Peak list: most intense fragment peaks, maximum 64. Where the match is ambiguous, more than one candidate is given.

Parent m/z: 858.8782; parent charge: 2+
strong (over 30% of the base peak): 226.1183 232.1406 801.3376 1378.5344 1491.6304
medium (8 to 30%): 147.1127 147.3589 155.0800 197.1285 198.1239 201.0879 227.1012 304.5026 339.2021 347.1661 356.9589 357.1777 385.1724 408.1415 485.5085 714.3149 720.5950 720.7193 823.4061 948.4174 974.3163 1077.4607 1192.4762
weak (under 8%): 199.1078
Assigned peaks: 198.1239 is a2; 226.1183 is b2; 232.1406 is y2; 339.2021 is b3; 347.1661 is y3; 714.3149 is y6; 801.3376 is y7; 948.4174 is y8; 1077.4607 is y9; 1192.4762 is y10; 1378.5344 is y12; 1491.6304 is y13
Peptide call: PQLGEDEFSYGFDGR
ID confidence: very high, 99%
Alternative assignments: none close
Elemental formula: C76H105N19O27 | Precursor error: -0.5 ppm | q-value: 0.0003 | Protein match: Heterogeneous nuclear ribonucleoprotein U-like protein 2 (HNRNPUL2, Q1KMD3) | Precursor neutral mass: 1715.742 Da

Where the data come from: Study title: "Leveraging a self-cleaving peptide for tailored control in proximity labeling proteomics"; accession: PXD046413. Derived from Homo sapiens. The sample: material: cells; extract: streptavidin pull-down of biotinylated proteins. Digest: trypsin. Recorded on Q Exactive HF. Charge deconvolution was applied to those fragments whose charge was readable.